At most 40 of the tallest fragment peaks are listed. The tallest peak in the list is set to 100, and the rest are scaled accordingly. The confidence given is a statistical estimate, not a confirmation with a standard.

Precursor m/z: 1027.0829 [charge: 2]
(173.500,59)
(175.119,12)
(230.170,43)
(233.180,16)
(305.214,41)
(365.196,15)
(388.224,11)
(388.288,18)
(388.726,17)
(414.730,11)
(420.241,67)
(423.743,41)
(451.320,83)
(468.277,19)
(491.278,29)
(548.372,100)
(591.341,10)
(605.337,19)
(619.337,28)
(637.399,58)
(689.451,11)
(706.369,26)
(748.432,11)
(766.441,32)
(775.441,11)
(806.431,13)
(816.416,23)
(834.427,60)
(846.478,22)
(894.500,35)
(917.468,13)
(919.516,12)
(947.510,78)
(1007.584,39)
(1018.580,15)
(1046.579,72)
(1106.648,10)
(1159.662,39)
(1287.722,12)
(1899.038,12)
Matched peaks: 305.21 -> intact tag | 420.24 -> b1 | 451.32 -> y1 | 491.28 -> b2 | 591.34 -> a3 | 619.34 -> b3 | 637.40 -> y2 | 706.37 -> b4 | 748.43 -> y3-H2O | 766.44 -> y3 | 806.43 -> a5 | 816.42 -> b5-H2O | 834.43 -> b5 | 894.50 -> y4 | 919.52 -> a6 | 947.51 -> b6 | 1007.58 -> y5 | 1018.58 -> a7 | 1046.58 -> b7 | 1106.65 -> y6 | 1159.66 -> b8 | 1287.72 -> b9
Shortlist:
1. [TMTpro]-DAQSQLVLQEWK[TMTpro] (0.99)
PTMs: a TMTpro tag on the N-terminus and a TMTpro tag on K12 | Share of listed intensity explained: 64% | Backbone bonds with an ion: 11 of 11 | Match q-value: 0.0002 | Precursor neutral mass: 2052.151 Da

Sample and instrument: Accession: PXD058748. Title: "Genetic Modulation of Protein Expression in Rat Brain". The origin of the sample is Rattus norvegicus. Sample details: material: whole brain. The protein sample was treated with trypsin for digestion. Acquisition: HCD on Orbitrap Fusion.